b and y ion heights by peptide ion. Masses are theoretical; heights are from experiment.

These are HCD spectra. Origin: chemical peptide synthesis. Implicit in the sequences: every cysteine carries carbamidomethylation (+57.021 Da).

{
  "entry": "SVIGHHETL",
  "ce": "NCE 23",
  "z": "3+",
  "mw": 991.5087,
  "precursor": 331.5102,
  "msms": [[132.102, 0.649, "y1+"], [187.108, 0.399, "b2+"], [403.711, 1.000, "y7++"], [499.251, 0.273, "y4+"], [693.331, 0.550, "y6+"]]
}

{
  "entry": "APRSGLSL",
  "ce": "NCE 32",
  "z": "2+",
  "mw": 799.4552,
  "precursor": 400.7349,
  "msms": [[132.102, 0.826, "y1+"], [169.097, 0.017, "b2+"], [219.134, 0.708, "y2+"], [235.130, 0.011, "b5++"], [291.672, 0.011, "b6++"], [325.198, 0.076, "b3+"], [335.188, 0.042, "b7++"], [365.216, 0.018, "y7++"], [412.230, 0.038, "b4+"], [469.252, 0.380, "b5+"], [582.336, 1.000, "b6+"], [632.373, 0.078, "y6+"], [669.368, 0.645, "b7+"], [729.425, 0.164, "y7+"]]
}

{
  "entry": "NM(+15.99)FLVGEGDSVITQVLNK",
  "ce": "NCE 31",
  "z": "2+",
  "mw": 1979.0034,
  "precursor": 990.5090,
  "msms": [[147.113, 0.097, "y1+"], [261.156, 0.229, "y2+"], [262.086, 1.000, "b2+"], [374.240, 0.098, "y3+"], [409.154, 0.970, "b3+"], [473.308, 0.076, "y4+"], [522.238, 0.432, "b4+"], [601.367, 0.070, "y5+"], [702.414, 0.343, "y6+"], [815.499, 0.164, "y7+"], [1001.599, 0.129, "y9+"], [1173.647, 0.185, "y11+"], [1359.711, 0.614, "y13+"], [1458.780, 0.257, "y14+"], [1571.864, 0.093, "y15+"], [1718.932, 0.135, "y16+"]]
}

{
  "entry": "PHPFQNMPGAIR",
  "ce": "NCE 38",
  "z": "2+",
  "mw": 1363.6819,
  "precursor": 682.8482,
  "msms": [[175.119, 0.365, "y1+"], [235.119, 0.905, "b2+"], [513.314, 0.195, "y5+"], [644.355, 0.129, "y6+"], [758.398, 0.157, "y7+"], [886.456, 0.177, "y8+"], [1033.525, 0.182, "y9+"], [1130.578, 1.000, "y10+"]]
}

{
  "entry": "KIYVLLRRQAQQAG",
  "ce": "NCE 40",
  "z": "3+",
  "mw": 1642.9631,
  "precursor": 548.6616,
  "msms": [[147.076, 0.057, "y2+"], [242.186, 0.037, "b2+"], [275.135, 0.033, "y3+"], [403.194, 0.009, "y4+"], [405.250, 0.008, "b3+"], [457.749, 0.008, "y8++"], [504.318, 0.007, "b4+"], [514.291, 0.019, "y9++"], [570.833, 0.063, "y10++"], [617.402, 0.006, "b5+"], [620.368, 0.149, "y11++"], [685.425, 0.043, "b11++"], [701.899, 1.000, "y12++"], [758.441, 0.620, "y13++"], [1027.576, 0.004, "y9+"], [1140.660, 0.007, "y10+"]]
}

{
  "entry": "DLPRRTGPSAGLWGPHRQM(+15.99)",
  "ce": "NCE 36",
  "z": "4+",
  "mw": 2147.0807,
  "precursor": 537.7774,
  "msms": [[166.053, 0.096, "y1+"], [229.118, 0.118, "b2+"], [294.112, 0.017, "y2+"], [294.140, 0.098, "y4++"], [319.690, 0.019, "b5++"], [342.666, 0.423, "y5++"], [370.214, 0.018, "b6++"], [371.177, 0.259, "y6++"], [398.725, 0.012, "b7++"], [450.213, 0.138, "y3+"], [451.556, 0.015, "y12+++"], [464.216, 0.121, "y7++"], [469.921, 0.019, "b13+++"], [488.928, 0.018, "b14+++"], [490.767, 0.044, "b9++"], [520.758, 0.018, "y8++"], [526.286, 0.044, "b10++"], [549.269, 0.023, "y9++"], [554.797, 0.640, "b11++"], [566.966, 0.033, "b16+++"], [584.788, 0.021, "y10++"], [587.272, 0.234, "y4+"], [611.339, 1.000, "b12++"], [618.999, 0.095, "b17+++"], [628.304, 0.024, "y11++"], [638.373, 0.012, "b5+"], [661.685, 0.038, "b18+++"], [678.359, 0.071, "y18+++"], [684.325, 0.193, "y5+"], [704.378, 0.142, "b13++"], [732.889, 0.387, "b14++"], [741.346, 0.220, "y6+"], [927.425, 0.030, "y7+"]]
}

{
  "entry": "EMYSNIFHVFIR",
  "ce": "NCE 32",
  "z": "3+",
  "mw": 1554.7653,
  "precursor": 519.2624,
  "msms": [[175.119, 0.172, "y1+"], [261.090, 0.074, "b2+"], [288.203, 0.064, "y2+"], [336.203, 0.302, "y5++"], [409.737, 0.339, "y6++"], [435.271, 0.314, "y3+"], [466.279, 0.185, "y7++"], [523.301, 0.291, "y8++"], [534.340, 0.457, "y4+"], [566.817, 1.000, "y9++"], [648.348, 0.508, "y10++"], [671.399, 0.698, "y5+"], [713.869, 0.032, "y11++"], [818.467, 0.799, "y6+"], [931.551, 0.126, "y7+"], [1045.594, 0.077, "y8+"], [1132.626, 0.042, "y9+"]]
}

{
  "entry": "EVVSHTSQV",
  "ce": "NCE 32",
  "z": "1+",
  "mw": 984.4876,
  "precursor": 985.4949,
  "msms": [[229.118, 0.271, "b2+"], [246.145, 0.105, "y2+"], [434.225, 0.139, "y4+"], [552.278, 0.674, "b5+"], [571.283, 0.758, "y5+"], [653.325, 1.000, "b6+"], [658.315, 0.657, "y6+"], [740.357, 0.314, "b7+"], [757.384, 0.498, "y7+"], [868.416, 0.566, "b8+"]]
}